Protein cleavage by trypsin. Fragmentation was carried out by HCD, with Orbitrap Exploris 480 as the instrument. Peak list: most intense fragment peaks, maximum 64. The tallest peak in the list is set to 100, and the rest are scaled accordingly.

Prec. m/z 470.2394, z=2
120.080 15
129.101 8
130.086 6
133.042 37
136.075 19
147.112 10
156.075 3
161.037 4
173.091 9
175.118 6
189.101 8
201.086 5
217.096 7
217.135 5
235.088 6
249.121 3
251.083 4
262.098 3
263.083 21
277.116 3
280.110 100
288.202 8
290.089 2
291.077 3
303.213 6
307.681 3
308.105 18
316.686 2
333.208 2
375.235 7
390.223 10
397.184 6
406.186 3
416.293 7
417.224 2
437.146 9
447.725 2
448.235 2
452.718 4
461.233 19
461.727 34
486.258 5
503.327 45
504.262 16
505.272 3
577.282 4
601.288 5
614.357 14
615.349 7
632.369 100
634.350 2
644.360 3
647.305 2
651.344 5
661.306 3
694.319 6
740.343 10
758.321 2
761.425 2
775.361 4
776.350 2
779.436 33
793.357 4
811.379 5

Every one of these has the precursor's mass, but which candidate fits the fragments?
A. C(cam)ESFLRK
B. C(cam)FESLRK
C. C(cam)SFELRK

Answer: B

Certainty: firm
Peak identities: imm(F) (120.08) | y1-18 (129.10) | y1-17 (130.09) | a1 (133.04) | y1 (147.11) | int. FE-28 (249.12) | int. FE (277.12) | a2 (280.11) | y2 (303.21) | y5-18^2+ (307.68) | b2 (308.11) | y5^2+ (316.69) | y6^2+ (390.22) | b6^2+ (397.18) | y3 (416.29) | b3 (437.15) | precursor-18^2+ (461.23) | precursor-17^2+ (461.73) | y4 (503.33) | y5-18 (614.36) | y5 (632.37) | y6-18 (761.43) | y6 (779.44) | b6 (793.36)